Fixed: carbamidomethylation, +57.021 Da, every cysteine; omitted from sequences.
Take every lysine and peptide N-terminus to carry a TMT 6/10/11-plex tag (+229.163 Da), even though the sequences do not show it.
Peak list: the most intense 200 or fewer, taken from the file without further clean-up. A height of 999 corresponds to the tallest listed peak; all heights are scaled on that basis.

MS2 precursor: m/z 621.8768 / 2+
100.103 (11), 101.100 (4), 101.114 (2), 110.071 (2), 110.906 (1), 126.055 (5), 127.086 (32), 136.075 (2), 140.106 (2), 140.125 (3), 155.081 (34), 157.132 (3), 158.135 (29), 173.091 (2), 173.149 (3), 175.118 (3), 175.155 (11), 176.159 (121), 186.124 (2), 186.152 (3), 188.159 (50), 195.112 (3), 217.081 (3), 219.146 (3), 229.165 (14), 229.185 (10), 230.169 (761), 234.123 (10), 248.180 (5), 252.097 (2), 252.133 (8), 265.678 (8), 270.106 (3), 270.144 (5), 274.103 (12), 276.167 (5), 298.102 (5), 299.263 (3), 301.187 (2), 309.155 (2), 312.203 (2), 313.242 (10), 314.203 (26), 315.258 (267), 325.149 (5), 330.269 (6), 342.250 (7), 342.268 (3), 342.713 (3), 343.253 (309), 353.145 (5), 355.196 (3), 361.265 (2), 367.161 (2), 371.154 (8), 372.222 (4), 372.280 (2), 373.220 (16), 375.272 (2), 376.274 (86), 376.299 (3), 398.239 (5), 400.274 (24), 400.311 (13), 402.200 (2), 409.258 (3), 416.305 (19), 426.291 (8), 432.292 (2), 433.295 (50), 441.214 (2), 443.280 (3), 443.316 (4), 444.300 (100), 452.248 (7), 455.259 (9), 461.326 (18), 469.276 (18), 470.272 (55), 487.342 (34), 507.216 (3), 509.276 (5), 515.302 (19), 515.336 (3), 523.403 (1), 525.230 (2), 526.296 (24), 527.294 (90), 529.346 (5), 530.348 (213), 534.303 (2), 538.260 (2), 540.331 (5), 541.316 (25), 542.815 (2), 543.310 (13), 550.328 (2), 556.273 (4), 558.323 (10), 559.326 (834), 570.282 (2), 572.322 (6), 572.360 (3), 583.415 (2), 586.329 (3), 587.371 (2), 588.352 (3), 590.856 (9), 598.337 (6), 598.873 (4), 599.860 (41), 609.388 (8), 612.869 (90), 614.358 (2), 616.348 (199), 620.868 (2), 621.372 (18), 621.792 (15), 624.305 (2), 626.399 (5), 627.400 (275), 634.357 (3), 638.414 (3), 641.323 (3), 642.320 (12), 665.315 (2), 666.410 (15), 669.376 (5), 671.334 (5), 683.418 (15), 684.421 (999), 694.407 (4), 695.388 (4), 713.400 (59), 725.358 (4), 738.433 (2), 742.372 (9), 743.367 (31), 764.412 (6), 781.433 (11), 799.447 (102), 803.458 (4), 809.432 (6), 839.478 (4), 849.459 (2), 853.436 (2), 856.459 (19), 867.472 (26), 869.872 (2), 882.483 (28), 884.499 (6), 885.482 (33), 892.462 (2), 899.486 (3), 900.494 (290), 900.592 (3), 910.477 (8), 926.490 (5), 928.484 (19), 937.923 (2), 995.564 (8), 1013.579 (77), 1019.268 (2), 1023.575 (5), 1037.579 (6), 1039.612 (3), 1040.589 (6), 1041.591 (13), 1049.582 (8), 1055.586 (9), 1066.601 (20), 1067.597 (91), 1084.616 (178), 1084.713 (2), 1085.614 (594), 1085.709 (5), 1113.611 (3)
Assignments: 376.274 [y1], 433.295 [y2], 530.348 [y3], 627.400 [y4], 314.203 [y4++], 684.421 [y5], 342.713 [y5++], 799.447 [y6], 900.494 [y7], 343.253 [b1], 444.300 [b2], 559.326 [b3], 616.348 [b4], 713.400 [b5], 867.472 [b7], 609.388 [y4-H2O], 781.433 [y6-H2O], 882.483 [y7-H2O], 426.291 [b2-H2O], 541.316 [b3-H2O], 598.337 [b4-H2O], 695.388 [b5-H2O], 849.459 [b7-H2O], 315.258 [a1], 416.305 [a2], 588.352 [a4], 839.478 [a7], 612.869 [parent-H2O++], 127.086 [int. GP-CO], 155.081 [int. GP], 195.112 [int. PP], 217.081 [int. TD], 252.133 [int. GPP], 270.106 [int. DGP], 274.103 [int. TDG], 309.155 [int. GPPG], 367.161 [int. DGPP], 371.154 [int. TDGP], 230.169 [whole tag]
Potential peptides:
- ITDGPPGK	0.99
Modifications: only the fixed ones
Elemental formula: C50[13C]8H97N11[15N]2O16
Backbone bonds with an ion: 7 of 7
Protein match: Pyruvate dehydrogenase E1 component subunit alpha (NEMVEDRAFT_v1g233533, A7SRY1)
Residues: 49-56
Protein's organism: Nematostella vectensis
Precursor neutral mass: 1241.739 Da
Order not shown by the fragments: none

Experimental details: Sample: Nematostella vectensis. The sample: material: decellularized mesoglea (extracellular matrix). The sample was digested using trypsin. Instrument for these spectra: Q Exactive.